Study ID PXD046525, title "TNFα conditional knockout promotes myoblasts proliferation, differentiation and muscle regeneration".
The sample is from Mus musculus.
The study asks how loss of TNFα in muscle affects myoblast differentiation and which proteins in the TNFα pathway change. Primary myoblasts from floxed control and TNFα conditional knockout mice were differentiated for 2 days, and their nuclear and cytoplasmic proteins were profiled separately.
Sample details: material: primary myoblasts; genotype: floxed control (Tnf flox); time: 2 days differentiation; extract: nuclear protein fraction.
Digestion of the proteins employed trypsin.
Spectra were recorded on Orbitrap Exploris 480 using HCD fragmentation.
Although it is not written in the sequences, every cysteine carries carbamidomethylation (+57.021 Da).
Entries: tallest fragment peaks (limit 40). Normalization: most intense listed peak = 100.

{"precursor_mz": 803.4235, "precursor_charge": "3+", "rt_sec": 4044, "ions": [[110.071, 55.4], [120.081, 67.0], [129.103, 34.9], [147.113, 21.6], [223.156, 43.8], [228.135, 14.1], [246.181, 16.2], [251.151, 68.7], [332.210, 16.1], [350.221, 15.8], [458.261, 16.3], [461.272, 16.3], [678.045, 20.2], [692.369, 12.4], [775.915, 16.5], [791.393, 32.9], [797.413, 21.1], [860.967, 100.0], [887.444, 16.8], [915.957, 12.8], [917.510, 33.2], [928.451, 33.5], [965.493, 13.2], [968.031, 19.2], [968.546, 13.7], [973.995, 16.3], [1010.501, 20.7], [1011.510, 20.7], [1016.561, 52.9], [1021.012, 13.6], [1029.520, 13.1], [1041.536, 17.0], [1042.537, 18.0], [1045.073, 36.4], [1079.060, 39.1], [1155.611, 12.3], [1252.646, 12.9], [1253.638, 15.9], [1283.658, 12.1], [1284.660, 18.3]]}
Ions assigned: 147.113 -> y(1), 246.181 -> y(2), 461.272 -> y(5), 887.444 -> y(9), 775.915 -> y(15)(2+), 860.967 -> y(17)(2+), 917.510 -> y(18)(2+), 968.031 -> y(19)(2+), 1016.561 -> y(20)(2+), 1045.073 -> y(21)(2+), 129.103 -> y(1)-H2O, 965.493 -> b(19)-H2O(2+), 797.413 -> precursor-H2O(3+), 120.081 -> immonium F
Proposed peptide: GDFGPTLGLLRPAPEPEAEGSAVK
Certainty: 0.90
Next best: none close
Modified residues: none | Elemental formula: C107H170N28O35 | Theoretical neutral mass: 2407.2383 Da | Intensity explained: 44% | Bond coverage: 10 of 23 | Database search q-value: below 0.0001 | Neutral mass: 2407.249 Da | Order not shown by the fragments: G1-F3, G8-L9, L10-E15, P16-E19, G20-A22
Further peaks fit a co-eluting peptide: HLVQVDFGNIEIIHSQDLSNK/3 at m/z 802.76, with 251.151 -> b(2), 350.221 -> b(3), 692.369 -> b(6), 791.393 -> y(7), 928.451 -> y(8), 1010.501 -> b(9), 1041.536 -> y(9), 1283.658 -> y(11)